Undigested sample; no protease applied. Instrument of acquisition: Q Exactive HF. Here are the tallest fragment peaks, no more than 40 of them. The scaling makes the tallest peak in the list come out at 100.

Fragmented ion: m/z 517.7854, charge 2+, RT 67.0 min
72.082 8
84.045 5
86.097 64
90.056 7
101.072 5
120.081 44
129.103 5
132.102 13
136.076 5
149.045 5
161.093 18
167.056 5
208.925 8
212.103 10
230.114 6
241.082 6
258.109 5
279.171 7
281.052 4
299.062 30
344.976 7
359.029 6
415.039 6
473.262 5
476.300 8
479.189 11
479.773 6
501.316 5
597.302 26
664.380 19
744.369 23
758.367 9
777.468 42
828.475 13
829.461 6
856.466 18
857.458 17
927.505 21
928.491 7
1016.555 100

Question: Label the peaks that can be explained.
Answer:
84.045,immonium E-H2O
86.097,immonium L/I
90.056,y1
101.072,a1
120.081,immonium F
161.093,y2
230.114,a2
241.082,b2-NH3
258.109,b2
473.262,b8^2+
597.302,b5-NH3
664.380,y6
744.369,b6-NH3
777.468,y7
856.466,b7-H2O
857.458,b7-NH3
927.505,b8-H2O
928.491,b8-NH3

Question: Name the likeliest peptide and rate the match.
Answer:
* QELSRFIAA (prob. 0.99)

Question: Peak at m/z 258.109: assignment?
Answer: The identity of the m/z 258.109 peak is b2: the first 2 residues (QE), charge 1+.

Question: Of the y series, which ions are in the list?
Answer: y1, y2, y6 and y7.